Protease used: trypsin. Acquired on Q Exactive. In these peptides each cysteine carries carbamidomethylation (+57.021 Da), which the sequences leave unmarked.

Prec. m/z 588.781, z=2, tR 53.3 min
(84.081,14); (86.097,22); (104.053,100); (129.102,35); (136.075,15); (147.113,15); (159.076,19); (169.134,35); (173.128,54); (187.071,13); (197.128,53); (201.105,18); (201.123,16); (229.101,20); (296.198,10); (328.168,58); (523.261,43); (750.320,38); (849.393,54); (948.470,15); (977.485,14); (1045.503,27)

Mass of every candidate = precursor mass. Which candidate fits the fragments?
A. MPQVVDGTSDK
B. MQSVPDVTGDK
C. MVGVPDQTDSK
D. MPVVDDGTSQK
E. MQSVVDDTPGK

The peptide is MPVVDDGTSQK (D). Tally of matched b and y ions: 5 for A, 3 for B, 3 for C, 8 for D and 3 for E.

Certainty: confident, 99%
Interpreted peaks:
147.11	y1
750.32	y7
849.39	y8
948.47	y9
1045.50	y10
523.26	y10²⁺
229.10	b2
328.17	b3
129.10	y1-H2O
201.11	a2
159.08	int(GT)
169.13	int(PV-CO)
197.13	int(PV)
296.20	int(PVV)
84.08	imm K-NH3
104.05	imm M